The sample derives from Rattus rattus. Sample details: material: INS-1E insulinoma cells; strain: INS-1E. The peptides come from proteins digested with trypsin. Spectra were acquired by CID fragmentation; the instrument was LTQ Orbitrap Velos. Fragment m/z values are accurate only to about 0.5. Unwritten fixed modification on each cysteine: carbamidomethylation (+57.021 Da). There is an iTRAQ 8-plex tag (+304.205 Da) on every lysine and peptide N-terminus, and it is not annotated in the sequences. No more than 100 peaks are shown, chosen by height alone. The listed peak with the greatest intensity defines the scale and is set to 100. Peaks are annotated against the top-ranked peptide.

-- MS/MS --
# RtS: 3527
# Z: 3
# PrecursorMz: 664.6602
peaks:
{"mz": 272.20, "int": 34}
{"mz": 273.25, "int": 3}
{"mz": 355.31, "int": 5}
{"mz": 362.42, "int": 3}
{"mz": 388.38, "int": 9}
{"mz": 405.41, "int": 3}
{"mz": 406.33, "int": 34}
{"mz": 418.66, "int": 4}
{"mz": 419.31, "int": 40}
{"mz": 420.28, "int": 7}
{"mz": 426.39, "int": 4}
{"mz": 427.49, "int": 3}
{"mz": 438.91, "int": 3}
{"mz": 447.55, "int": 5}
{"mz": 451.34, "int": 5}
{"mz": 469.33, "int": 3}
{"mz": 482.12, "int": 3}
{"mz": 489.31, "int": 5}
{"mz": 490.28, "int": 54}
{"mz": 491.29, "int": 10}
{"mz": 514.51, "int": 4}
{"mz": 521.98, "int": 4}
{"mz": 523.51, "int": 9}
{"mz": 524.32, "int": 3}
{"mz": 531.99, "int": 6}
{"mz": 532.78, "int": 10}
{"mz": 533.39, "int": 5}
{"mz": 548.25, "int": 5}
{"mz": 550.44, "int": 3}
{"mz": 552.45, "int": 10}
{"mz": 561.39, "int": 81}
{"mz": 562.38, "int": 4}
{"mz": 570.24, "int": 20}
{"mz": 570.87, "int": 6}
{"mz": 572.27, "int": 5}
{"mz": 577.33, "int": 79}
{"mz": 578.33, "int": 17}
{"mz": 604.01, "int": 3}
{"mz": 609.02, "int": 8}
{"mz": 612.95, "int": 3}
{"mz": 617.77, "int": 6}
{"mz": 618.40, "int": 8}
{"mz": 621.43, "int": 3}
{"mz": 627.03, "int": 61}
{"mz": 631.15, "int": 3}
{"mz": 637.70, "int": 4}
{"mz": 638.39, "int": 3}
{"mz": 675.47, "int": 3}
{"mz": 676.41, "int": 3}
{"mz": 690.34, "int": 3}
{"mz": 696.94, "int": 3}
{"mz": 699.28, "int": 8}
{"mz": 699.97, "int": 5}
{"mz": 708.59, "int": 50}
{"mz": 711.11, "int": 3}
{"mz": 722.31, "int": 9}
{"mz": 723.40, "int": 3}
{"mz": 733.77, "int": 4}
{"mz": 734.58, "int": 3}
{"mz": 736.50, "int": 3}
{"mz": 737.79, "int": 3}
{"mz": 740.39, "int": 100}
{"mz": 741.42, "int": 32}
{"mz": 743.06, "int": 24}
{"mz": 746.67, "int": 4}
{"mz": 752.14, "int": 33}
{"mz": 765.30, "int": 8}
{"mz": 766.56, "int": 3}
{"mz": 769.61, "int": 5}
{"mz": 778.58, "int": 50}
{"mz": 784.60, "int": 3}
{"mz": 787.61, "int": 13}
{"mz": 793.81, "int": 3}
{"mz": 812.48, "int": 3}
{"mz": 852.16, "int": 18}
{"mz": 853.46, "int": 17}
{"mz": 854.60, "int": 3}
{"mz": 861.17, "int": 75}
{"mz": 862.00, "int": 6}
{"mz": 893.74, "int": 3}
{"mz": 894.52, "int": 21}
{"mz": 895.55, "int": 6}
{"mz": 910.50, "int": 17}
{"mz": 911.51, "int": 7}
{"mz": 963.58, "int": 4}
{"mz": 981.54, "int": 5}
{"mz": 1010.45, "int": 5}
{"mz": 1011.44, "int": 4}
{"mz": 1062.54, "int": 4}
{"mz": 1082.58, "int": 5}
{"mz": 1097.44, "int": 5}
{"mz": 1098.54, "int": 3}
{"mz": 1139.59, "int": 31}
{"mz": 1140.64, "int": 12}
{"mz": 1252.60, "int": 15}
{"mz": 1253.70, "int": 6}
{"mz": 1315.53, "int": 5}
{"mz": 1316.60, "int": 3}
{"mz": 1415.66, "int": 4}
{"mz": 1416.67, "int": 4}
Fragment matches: 740.39: y6, 561.39: b8-H2O(2+), 577.33: y5, 861.17: b13(2+), 627.03: b9(2+), 490.28: y4, 708.59: b10(2+), 778.58: b12-H2O(2+), 419.31: y3, 406.33: b1, 272.20: y2, 752.14: b11(2+), 741.42: y6+i, 1139.59: b8, 743.06: b11-H2O(2+), 894.52: b5, 570.24: b8(2+), 852.16: b13-H2O(2+), 910.50: y8, 853.46: y7, 578.33: y5+i, 1252.60: b9, 787.61: b12(2+), 1140.64: b8+i, 532.78: b7-H2O(2+), 491.29: y4+i, 722.31: y6-H2O, 765.30: b4, 618.40: b3, 420.28: y3+i, 911.51: y8+i, 895.55: b5+i, 1253.70: b9+i, 1082.58: b7, 981.54: b6, 1415.66: b10, 1416.67: b10+i, 854.60: y7+i
Putative peptide: TPDFESTGLYSAM[Oxidation]PR, 0.99
PTMs: oxidation on M13
Chemical formula: C80[13C]7H134N21[15N]O29S
Theoretical neutral mass: 1990.9613 Da
Explained intensity: 80%
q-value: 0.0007
Residues the ladder does not order: P2-D3, P14-R15